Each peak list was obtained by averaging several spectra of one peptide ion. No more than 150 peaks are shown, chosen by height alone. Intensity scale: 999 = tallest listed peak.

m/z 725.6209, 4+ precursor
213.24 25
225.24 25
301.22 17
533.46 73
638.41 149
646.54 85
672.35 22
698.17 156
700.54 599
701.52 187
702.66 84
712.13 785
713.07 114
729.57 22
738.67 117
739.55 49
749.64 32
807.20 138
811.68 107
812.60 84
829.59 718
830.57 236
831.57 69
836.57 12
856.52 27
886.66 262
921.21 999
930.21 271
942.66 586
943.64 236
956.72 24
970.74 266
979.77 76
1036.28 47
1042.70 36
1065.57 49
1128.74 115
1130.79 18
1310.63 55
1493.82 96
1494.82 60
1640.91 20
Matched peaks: b_17-H2O²⁺ 921.21, b_13²⁺ 712.13, y_7 829.59, y_6 700.54, y_8 942.66, b_17²⁺ 930.21, b_18-H2O²⁺ 970.74, b_16²⁺ 886.66, y_8 isotope 943.64, y_7 isotope 830.57, y_6 isotope 701.52, b_6 638.41, y_21³⁺ 807.20, b_14-H2O²⁺ 738.67, y_10 1128.74, b_14 1493.82, b_12-H2O²⁺ 646.54, b_18²⁺ 979.77, b_10²⁺ 533.46, b_14 isotope 1494.82, b_10 1065.57, b_19²⁺ 1036.28, b_15 1640.91, b_8 836.57
ID: ASSVHRPTNDEDIAFMSVIELGELIR (confidence 99%)
PTMs: none; Elemental formula: C125H203N35O42S; Theoretical neutral mass: 2898.4546 Da; Cleavages seen: 12 of 25

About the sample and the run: Organism(s): Zea mays. MS2 fragmentation method: HCD. Fragments were measured at unit resolution, so match them within 0.5 m/z.